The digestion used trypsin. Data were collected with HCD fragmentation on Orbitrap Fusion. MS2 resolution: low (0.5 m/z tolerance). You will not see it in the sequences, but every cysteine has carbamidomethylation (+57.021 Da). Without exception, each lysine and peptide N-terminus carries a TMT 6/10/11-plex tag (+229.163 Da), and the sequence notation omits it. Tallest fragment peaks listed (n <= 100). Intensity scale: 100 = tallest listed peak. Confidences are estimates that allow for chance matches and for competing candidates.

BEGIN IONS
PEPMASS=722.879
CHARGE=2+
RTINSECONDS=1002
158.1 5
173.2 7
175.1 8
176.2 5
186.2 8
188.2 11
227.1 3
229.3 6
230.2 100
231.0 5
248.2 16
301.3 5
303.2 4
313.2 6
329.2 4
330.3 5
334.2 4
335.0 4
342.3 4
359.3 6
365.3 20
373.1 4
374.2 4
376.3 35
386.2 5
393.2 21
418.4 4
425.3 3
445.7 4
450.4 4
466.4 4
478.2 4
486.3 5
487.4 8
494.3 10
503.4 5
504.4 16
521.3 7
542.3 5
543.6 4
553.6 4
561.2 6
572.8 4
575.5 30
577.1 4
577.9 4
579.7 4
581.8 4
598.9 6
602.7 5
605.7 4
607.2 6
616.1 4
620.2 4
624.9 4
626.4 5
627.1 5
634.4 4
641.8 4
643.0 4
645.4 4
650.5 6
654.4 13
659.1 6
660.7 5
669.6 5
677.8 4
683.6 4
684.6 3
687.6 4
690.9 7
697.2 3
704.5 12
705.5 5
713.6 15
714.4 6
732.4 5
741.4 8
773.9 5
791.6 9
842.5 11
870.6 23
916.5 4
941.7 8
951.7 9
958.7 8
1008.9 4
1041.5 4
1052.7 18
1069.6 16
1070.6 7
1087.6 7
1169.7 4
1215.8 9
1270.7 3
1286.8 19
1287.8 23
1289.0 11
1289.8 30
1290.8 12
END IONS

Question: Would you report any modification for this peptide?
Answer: No, none to report.

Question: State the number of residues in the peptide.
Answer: Residues: 8.

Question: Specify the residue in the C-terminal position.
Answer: Residue: lysine (K).

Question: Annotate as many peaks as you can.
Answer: 376.3 (y1), 575.5 (y3), 870.6 (b5), 393.2 (b1), 365.3 (a1), 1052.7 (y7), 504.4 (y2), 1069.6 (b7), 654.4 (b3), 704.5 (y4), 842.5 (a5), 494.3 (b2), 791.6 (y5), 951.7 (y6), 487.4 (y2-NH3), 741.4 (b4), 941.7 (b6), 1070.6 (b7 isotope), 705.5 (y4 isotope), 626.4 (a3), 466.4 (a2)

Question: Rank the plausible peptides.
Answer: {"YTCSEAQK": "secure"}

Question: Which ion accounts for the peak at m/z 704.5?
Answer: The ion y4 accounts for m/z 704.5: the last 4 residues (EAQK), charge 1+.